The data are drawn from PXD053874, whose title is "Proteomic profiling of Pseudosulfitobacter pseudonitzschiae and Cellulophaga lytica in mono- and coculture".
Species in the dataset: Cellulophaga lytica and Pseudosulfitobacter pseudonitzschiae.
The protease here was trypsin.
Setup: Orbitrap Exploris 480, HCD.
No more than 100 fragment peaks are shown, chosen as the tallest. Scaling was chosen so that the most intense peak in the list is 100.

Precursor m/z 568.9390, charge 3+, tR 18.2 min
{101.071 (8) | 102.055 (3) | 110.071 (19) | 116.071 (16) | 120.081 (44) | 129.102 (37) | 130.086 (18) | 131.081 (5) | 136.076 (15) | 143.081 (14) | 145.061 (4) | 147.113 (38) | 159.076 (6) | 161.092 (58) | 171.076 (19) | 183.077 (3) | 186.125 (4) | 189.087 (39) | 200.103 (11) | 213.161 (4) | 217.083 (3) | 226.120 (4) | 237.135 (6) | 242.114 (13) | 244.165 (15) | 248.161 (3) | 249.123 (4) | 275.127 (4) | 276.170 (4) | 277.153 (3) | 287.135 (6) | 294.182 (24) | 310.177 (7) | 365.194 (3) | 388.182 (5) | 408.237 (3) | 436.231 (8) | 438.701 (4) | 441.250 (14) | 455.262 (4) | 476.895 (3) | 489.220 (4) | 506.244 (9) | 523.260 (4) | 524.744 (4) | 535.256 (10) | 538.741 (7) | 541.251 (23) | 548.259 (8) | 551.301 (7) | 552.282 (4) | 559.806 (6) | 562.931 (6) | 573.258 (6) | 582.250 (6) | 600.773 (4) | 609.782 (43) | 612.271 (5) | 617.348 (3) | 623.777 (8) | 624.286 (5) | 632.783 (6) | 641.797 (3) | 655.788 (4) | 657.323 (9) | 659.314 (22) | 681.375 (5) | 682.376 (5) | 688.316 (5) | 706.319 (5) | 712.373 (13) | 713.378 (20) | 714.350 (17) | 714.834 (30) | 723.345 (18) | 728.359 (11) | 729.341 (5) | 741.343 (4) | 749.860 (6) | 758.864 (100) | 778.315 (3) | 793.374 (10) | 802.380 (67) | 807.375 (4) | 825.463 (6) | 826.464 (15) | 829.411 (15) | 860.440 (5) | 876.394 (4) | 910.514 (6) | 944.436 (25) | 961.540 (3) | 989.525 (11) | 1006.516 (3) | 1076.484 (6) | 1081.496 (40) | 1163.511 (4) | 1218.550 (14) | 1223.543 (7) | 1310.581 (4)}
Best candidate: TSAQVHHDTASEFFK (near certain)
Mods: none; Molecular formula: C75H109N21O25; Monoisotopic mass: 1703.7903 Da; Precursor error: +2.8 ppm; Protein: Methionine--tRNA ligase (metG, F0RBD4); Protein positions: 102-116; Protein's organism: Cellulophaga lytica; Residues the ladder does not order: S11-E12
Assignments: immonium Q (101.07), immonium E (102.06), immonium H (110.07), immonium F (120.08), y1-H2O (129.10), y1-NH3 (130.09), internal SA-CO (131.08), y1 (147.11), internal SA (159.08), a2 (161.09), b2-H2O (171.08), b2 (189.09), internal AQ (200.10), internal DT (217.08), internal VH (237.14), b3-H2O (242.11), internal HH (275.13), y2-H2O (276.17), y2-NH3 (277.15), internal SAQ (287.14), y2 (294.18), internal QVH (365.19), b4 (388.18), internal AQVH (436.23), b8 2+ (438.70), y3 (441.25), b9 2+ (489.22), y13 3+ (506.24), b10 2+ (524.74), y14 3+ (535.26), y9 2+ (541.25), y4-H2O (552.28), precursor-H2O 3+ (562.93), y10-H2O 2+ (600.77), y10 2+ (609.78), b12-H2O 2+ (623.78), b12 2+ (632.78), y5 (657.32), y11 2+ (659.31), b13 2+ (706.32), y12-NH3 2+ (714.83), y12 2+ (723.35), y6 (728.36), y13-H2O 2+ (749.86), y13 2+ (758.86), y14-H2O 2+ (793.37), y14 2+ (802.38), y7 (829.41), b8 (876.39), y8 (944.44), y9 (1081.50), y10 (1218.55)